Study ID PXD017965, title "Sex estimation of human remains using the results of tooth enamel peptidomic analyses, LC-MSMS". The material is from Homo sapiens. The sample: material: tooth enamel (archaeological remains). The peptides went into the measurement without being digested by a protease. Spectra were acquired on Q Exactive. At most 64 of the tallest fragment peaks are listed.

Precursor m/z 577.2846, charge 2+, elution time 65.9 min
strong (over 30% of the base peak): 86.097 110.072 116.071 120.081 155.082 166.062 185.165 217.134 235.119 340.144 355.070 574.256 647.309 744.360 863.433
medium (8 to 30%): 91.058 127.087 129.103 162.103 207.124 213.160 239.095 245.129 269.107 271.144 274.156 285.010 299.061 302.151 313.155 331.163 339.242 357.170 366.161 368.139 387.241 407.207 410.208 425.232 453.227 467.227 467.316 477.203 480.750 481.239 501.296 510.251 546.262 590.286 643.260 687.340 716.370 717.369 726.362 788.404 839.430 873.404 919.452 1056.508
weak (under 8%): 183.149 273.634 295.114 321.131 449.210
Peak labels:
y_2 +FF 313.155
y_3 +P 410.208
y_4 +G 467.227
y_6 +HL 717.369
y_7 +A 788.404
y_8 +M 919.452
y_9 +H 1056.508
b_2 +PH 235.119
b_3 +M 366.161
b_5 +AH 574.256
b_6 +L 687.340
b_7 +G 744.360
a_2 207.124
a_5 546.262
a_7 716.370
int GPF 302.151
int HMA 340.144
int MAHL 453.227
int HMAH 477.203
L/I immonium 86.097
H immonium 110.072
F immonium 120.081
Candidate peptides:
1. PHMAHLGPFF	99%
Mass error: +0.7 ppm
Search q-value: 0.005
Protein: Enamelin (ENAM, Q9NRM1)
Species: Homo sapiens
Precursor neutral mass: 1152.555 Da
Order not fixed by the main ion series: none